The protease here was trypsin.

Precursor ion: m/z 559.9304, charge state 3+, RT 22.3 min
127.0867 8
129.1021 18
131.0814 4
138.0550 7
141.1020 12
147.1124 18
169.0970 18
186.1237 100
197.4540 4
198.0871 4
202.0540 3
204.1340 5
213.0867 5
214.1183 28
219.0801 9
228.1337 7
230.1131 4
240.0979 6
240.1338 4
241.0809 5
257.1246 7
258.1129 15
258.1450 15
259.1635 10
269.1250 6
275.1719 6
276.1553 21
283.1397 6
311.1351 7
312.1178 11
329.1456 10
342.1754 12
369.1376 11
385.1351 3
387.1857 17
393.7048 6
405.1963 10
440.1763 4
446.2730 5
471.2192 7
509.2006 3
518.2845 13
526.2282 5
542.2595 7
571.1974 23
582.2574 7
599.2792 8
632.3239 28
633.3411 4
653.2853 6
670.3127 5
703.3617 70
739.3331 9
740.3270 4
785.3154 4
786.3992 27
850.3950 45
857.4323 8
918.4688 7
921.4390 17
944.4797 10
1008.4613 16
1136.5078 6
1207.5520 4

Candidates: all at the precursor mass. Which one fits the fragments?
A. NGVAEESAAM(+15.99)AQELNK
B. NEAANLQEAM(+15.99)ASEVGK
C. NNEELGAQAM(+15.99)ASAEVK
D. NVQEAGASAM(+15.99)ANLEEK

Candidate D: NVQEAGASAM(+15.99)ANLEEK. How many b and y ions does each candidate match? 5 for A, 2 for B, 1 for C and 17 for D.

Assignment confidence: almost certain
Fragment annotation:
y1: 147.1124
y2: 276.1553
y3: 405.1963
y4: 518.2845
y5: 632.3239
y6: 703.3617
y7: 850.3950
y8: 921.4390
y9: 1008.4613
y11: 1136.5078
y12: 1207.5520
b2: 214.1183
b3: 342.1754
b4: 471.2192
b5: 542.2595
b6: 599.2792
b7: 670.3127
y1-H2O: 129.1021
y2-H2O: 258.1450
y3-H2O: 387.1857
y7-CH4SO: 786.3992
y8-CH4SO: 857.4323
b6-NH3: 582.2574
b7-NH3: 653.2853
b8-H2O: 739.3331
b8-NH3: 740.3270
a2: 186.1237
internal-AM(+15.99): 219.0801
internal-VQ: 228.1337
internal-ASA: 230.1131
internal-QEA-H2O: 311.1351
internal-QEA: 329.1456